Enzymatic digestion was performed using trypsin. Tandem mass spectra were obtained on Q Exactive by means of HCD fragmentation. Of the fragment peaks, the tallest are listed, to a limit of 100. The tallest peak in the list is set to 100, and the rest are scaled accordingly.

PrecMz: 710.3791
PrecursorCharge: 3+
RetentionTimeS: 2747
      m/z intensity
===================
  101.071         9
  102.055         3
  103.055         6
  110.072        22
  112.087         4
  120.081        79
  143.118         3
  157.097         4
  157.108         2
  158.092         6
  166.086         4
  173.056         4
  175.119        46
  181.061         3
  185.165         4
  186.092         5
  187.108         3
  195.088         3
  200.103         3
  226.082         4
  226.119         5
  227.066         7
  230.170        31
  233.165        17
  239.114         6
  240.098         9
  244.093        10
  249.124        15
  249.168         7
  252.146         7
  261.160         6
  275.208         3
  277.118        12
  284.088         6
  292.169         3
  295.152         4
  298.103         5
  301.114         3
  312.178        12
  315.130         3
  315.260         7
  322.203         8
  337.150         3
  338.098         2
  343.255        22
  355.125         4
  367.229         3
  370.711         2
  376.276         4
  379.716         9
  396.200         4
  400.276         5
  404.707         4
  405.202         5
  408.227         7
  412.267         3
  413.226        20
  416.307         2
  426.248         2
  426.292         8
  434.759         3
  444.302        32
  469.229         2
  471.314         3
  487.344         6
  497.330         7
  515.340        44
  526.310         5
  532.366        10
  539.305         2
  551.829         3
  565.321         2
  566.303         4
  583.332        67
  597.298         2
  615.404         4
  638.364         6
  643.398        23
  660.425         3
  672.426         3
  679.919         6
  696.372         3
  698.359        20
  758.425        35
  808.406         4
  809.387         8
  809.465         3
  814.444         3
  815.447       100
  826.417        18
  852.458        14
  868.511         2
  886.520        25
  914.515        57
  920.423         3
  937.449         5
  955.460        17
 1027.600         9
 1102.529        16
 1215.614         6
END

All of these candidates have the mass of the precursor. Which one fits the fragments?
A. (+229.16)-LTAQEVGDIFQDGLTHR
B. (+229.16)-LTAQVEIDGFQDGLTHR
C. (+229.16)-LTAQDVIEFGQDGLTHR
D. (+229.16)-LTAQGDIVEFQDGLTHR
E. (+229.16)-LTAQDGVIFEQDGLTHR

Answer: E
b and y ions matched in the spectrum: 12 for A, 12 for B, 13 for C, 15 for D and 19 for E.

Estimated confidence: 0.99
Matched peaks: 101.071 imm Q; 102.055 imm E; 110.072 imm H; 112.087 imm R-NH3; 120.081 imm F; 157.097 GV internal; 157.108 y1-H2O+; 158.092 y1-NH3+; 173.056 DG internal; 175.119 y1+; 200.103 AQ internal; 230.170 intact tag; 233.165 IF-CO internal; 239.114 TH internal; 244.093 QD internal; 249.124 FE-CO internal; 261.160 IF internal; 277.118 FE internal; 292.169 y5++; 295.152 y2-NH3+; 301.114 QDG internal; 312.178 y2+; 315.130 AQD internal; 315.260 a1+; 343.255 b1+; 396.200 y3-NH3+; 404.707 y7-H2O++; 405.202 y7-NH3++; 413.226 y3+; 416.307 a2+; 426.292 b2-H2O+; 444.302 b2+; 469.229 y8-H2O++; 487.344 a3+; 497.330 b3-H2O+; 515.340 b3+; 526.310 y4+; 565.321 y5-H2O+; 566.303 y5-NH3+; 583.332 y5+; 615.404 a4+; 643.398 b4+; 698.359 y6+; 758.425 b5+; 808.406 y7-H2O+; 809.387 y7-NH3+; 815.447 b6+; 826.417 y7+; 886.520 a7+; 914.515 b7+; 937.449 y8-H2O+; 955.460 y8+; 1027.600 b8+; 1102.529 y9+; 1215.614 y10+